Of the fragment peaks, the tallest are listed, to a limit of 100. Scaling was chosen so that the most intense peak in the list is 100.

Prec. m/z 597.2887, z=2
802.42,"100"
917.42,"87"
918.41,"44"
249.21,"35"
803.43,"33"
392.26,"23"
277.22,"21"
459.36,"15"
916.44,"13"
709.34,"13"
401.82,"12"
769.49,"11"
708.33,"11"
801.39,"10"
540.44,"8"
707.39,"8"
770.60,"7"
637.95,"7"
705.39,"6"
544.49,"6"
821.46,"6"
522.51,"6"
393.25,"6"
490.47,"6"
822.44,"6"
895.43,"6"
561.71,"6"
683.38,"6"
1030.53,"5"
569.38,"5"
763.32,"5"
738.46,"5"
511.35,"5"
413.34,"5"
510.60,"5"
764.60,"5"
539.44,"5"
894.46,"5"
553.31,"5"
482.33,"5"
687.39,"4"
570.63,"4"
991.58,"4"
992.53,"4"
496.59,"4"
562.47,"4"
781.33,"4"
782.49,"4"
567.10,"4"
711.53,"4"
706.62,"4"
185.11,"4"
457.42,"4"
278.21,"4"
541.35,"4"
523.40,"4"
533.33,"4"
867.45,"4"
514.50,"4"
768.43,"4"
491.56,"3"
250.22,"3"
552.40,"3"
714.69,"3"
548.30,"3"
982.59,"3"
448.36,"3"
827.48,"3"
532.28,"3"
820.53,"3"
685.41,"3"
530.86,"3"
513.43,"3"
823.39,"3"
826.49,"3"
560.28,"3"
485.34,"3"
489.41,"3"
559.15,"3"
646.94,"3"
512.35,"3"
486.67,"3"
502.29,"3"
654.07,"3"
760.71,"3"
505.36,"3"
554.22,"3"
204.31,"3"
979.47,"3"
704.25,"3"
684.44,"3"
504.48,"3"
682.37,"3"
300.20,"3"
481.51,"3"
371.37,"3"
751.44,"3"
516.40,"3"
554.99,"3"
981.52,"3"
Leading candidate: YLDPEYIDR(+10)
Conf.: confident
Mass error: -0.9 ppm; Bonds covered: 7 of 8; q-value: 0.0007; Protein match: Dynactin subunit 3 (DCTN3, O75935); Location: 67-75; Protein's organism: Homo sapiens; Stretches of unproven order: E5-Y6
What each peak is: y1 +R(+10) at 185.11, y2 +D at 300.20, y3 +I at 413.34, y5 +EY at 705.39, y6 +P at 802.42, y6++ at 401.82, y7 +D at 917.42, y7++ at 459.36, y8 +L at 1030.53, b2 +YL at 277.22, b3 +D at 392.26, b6 +PEY at 781.33, b7 +I at 894.46, y5-H2O at 687.39, a2 at 249.21, b3 iso1 at 393.25, y6 iso1 at 803.43, y7 iso1 at 918.41

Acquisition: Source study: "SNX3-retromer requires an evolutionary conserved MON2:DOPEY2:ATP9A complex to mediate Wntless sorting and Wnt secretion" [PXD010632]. Species: Homo sapiens. The study identifies interaction partners of the retromer-associated sorting nexin SNX3 in human cells to understand how SNX3-retromer sorts the Wnt chaperone Wntless. GFP, GFP-SNX3 and GFP-SNX12 expressing RPE-1 cells were SILAC-labelled, immunoisolated with GFP traps, pooled and analysed together in one multiplexed LC-MS/MS dataset. The sample: strain: RPE-1; material: cell lysate; extract: GFP nanotrap immunoprecipitation; silac channels: GFP (light), GFP-SNX3 (medium), GFP-SNX12 (heavy). Proteins were proteolysed with trypsin. Fragment spectra were generated by CID and measured on LTQ Orbitrap Velos. MS2 resolution: low (0.5 m/z tolerance).